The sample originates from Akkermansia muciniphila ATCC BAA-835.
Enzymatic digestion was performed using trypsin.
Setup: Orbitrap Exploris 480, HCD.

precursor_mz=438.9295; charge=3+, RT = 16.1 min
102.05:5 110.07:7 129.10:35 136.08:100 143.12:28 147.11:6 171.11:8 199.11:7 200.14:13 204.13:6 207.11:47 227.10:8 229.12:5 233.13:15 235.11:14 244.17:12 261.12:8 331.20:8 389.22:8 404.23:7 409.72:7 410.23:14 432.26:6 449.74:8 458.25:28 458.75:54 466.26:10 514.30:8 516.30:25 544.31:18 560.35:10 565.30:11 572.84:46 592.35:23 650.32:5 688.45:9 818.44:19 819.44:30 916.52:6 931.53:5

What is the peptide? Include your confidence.
AVIDEVKKSGLR (secure, 99%)

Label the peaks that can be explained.
imm(E) (102.05), a2 (143.12), b2 (171.11), y4 (432.26), y9(2+) (516.30), y5 (560.35), y10(2+) (572.84), y6 (688.45)

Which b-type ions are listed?
b2.

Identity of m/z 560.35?
The ion observed at m/z 560.35 is y5. It represents the last 5 residues (KSGLR), charge 1+.

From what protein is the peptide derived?
NADH dehydrogenase (Quinone) (Amuc_1612, B2ULY8), residues 54 to 65.

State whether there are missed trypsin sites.
2, after K7 and K8.